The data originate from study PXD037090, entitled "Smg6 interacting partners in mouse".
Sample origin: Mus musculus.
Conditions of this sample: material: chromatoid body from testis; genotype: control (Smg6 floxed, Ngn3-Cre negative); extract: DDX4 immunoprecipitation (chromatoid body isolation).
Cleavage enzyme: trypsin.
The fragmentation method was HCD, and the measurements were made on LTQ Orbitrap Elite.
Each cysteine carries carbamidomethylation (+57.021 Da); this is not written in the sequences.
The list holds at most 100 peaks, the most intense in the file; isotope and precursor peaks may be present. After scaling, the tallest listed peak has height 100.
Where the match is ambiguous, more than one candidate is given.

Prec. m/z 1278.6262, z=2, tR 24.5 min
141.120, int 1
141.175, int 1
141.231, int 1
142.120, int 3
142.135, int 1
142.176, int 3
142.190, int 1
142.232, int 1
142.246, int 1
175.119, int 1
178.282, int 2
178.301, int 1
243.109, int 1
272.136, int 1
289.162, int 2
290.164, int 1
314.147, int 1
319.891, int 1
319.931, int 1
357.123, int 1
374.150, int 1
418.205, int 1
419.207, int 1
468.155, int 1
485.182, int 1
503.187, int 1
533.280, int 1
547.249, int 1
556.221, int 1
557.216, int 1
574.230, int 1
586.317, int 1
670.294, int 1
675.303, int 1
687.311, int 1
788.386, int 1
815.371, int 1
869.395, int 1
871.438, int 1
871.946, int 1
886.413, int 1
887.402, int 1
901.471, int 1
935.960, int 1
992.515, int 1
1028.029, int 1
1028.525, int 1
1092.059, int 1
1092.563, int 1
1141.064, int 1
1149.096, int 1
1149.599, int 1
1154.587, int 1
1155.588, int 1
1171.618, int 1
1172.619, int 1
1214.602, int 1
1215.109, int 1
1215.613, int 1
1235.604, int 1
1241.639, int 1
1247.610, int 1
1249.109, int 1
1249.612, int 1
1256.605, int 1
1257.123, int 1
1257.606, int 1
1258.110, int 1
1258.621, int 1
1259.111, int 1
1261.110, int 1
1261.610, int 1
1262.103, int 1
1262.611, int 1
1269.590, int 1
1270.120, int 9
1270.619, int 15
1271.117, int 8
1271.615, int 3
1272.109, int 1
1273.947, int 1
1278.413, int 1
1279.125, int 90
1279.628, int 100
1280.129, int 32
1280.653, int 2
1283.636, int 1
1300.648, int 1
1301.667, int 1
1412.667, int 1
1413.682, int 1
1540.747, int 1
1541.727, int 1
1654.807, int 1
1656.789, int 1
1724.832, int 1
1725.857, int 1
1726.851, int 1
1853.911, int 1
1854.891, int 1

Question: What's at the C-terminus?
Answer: Arginine, written R.

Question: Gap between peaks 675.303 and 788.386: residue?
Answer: For a gap of 113.083, the match is leucine or isoleucine (L/I), with residue mass 113.084.

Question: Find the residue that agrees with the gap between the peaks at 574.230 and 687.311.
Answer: Difference 113.081, in line with leucine or isoleucine (L/I) (residue mass 113.084).

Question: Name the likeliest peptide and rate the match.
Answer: EMNQALQALQEENRLLQEENR
Assignment confidence: 0.99

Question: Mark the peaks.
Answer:
y1 +R 175.119
y2 +N 289.162
y3 +E 418.205
y4 +E 547.249
y5 +Q 675.303
y6 +L 788.386
y7 +L 901.471
y9 +NR 1171.618
y10 +E 1300.648
y14^2 871.438
b4 503.187
b5 +A 574.230
b6 +L 687.311
b7 +Q 815.371
b8 +A 886.413
b11 +LQE 1256.605
y2-NH3 272.136
y9-NH3 1154.587
y10-NH3 1283.636
y11-NH3 1412.667
y12-NH3 1540.747
y14-NH3 1724.832
b3-H2O 357.123
b4-H2O 485.182
b5-H2O 556.221
b6-NH3 670.294
b8-NH3 869.395
p-NH3^2 1270.120
internal NQ 243.109
internal NQA 314.147
internal MNQ 374.150
y2 13C 290.164
y3 13C 419.207
y14^2 13C 871.946
y9-NH3 13C 1155.588
y9 13C 1172.619
b11 13C 1257.606
p-NH3^2 13C 1270.619
p-NH3^2 13C2 1271.117
p-NH3^2 13C3 1271.615
y11-NH3 13C 1413.682

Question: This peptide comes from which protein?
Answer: Protein chibby homolog 2 (Cby2, Q32MG2), residues 358 to 378.

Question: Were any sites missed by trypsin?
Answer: Yes; the enzyme missed 1, after R14.